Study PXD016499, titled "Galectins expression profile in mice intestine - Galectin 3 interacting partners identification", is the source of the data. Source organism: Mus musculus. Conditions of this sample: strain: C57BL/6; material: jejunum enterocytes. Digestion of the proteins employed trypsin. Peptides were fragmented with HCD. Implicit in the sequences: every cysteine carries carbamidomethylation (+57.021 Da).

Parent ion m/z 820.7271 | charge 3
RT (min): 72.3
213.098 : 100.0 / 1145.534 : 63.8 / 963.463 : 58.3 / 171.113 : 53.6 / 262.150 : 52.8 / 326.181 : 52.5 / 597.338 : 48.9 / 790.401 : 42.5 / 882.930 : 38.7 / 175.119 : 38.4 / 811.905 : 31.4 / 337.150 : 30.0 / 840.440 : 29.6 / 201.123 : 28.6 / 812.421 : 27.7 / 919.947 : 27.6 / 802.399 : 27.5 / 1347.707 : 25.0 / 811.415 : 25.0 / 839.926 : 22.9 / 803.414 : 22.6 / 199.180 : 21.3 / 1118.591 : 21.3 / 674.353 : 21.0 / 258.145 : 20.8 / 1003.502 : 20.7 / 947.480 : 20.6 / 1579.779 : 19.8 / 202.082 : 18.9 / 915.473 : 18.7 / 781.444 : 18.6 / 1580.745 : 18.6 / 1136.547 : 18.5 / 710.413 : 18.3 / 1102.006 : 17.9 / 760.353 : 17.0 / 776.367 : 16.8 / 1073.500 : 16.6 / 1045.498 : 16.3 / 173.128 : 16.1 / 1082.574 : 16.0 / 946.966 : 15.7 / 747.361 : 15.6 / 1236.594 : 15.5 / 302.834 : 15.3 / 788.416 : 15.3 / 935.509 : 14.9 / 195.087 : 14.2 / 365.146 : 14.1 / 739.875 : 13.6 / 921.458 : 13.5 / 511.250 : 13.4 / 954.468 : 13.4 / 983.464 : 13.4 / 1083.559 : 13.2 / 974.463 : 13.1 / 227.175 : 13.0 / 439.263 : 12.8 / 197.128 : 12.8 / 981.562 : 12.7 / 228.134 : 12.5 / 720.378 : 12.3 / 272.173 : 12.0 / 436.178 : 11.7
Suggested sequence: AVSGGYSCVTMGGDHSLAIGTIIGH
How sure: 99%
Could also be: none found
Calculated mass: 2459.1573 Da; Mass error: +0.9 ppm; Share of listed intensity explained: 54%; Backbone bonds with an ion: 16 of 24; Protein: Arginase-2, mitochondrial (Arg2, O08691); Specificity: one end was not made by the enzyme
Marked peaks:
- 171.113: b2
- 173.128: internal-VT-CO
- 195.087: y2-H2O
- 199.180: internal-II-CO
- 201.123: internal-VT
- 202.082: internal-SGG
- 213.098: y2
- 227.175: internal-II
- 258.145: b3
- 326.181: y3
- 365.146: internal-SGGY
- 439.263: y4
- 597.338: y6
- 674.353: y14++
- 710.413: y7
- 739.875: y15++
- 781.444: y8
- 790.401: y16++
- 839.926: y17++
- 919.947: y18++
- 954.468: y19-H2O++
- 963.463: y19++
- 981.562: y10
- 1073.500: y21++
- 1102.006: y22++
- 1136.547: y23-H2O++
- 1145.534: y23++
- 1347.707: y14
- 1579.779: y16